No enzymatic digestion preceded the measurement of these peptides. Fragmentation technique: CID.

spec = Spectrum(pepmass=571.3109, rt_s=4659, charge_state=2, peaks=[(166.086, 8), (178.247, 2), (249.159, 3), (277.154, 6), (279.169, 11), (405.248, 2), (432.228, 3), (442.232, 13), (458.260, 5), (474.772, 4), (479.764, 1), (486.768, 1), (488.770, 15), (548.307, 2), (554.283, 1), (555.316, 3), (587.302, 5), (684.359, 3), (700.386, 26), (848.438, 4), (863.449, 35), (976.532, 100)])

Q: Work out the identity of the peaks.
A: 166.086 = y1, 279.169 = y2, 442.232 = y3, 555.316 = y4, 684.359 = y5, 458.260 = b4, 587.302 = b5, 700.386 = b6, 863.449 = b7, 432.228 = b7²⁺, 976.532 = b8, 488.770 = b8²⁺, 479.764 = b8-H2O²⁺, 249.159 = internal IY-CO, 277.154 = internal IY

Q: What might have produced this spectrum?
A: KSLEEIYLF
Probability correct: 0.99

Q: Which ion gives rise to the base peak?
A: The peak at m/z 976.532 belongs to b8, i.e. the first 8 residues (KSLEEIYL), charge 1+.

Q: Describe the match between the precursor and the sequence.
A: The m/z calculates to 571.3106, so the error is +0.5 ppm.

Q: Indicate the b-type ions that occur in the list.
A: b4, b5, b6, b7 and b8.